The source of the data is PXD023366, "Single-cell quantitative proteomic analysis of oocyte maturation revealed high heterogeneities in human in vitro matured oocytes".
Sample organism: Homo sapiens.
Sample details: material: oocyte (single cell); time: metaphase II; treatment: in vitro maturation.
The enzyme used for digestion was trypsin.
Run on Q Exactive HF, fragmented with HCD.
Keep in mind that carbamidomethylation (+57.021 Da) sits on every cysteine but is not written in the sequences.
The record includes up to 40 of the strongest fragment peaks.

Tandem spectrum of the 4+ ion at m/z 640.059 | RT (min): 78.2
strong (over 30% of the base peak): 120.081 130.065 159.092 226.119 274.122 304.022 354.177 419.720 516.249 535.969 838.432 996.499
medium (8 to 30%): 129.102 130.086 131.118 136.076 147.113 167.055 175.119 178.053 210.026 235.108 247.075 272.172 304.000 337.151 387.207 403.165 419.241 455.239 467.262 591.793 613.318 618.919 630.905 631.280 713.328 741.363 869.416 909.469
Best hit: LCLEPQQLMDFWSAPQGHFPR (high, 99%)
Modifications: only the fixed ones; Molecular formula: C116H169N31O31S2; Bond coverage: 13 of 20; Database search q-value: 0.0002; Protein match: NACHT, LRR and PYD domains-containing protein 13 (NLRP13, Q86W25)
Annotated peaks:
m/z 120.081: F immonium
m/z 159.092: W immonium
m/z 175.119: y(1)
m/z 226.119: internal PQ
m/z 247.075: internal MD
m/z 272.172: y(2)
m/z 274.122: b(2)
m/z 354.177: internal PQQ
m/z 387.207: b(3)
m/z 403.165: internal CLE
m/z 419.241: y(3)
m/z 419.720: y(7)++
m/z 455.239: y(8)++
m/z 467.262: internal PQQL
m/z 516.249: b(4)
m/z 591.793: y(10)++
m/z 613.318: y(5)
m/z 713.328: internal PQQLMD
m/z 741.363: b(6)
m/z 838.432: y(7)
m/z 869.416: b(7)
m/z 909.469: y(8)
m/z 996.499: y(9)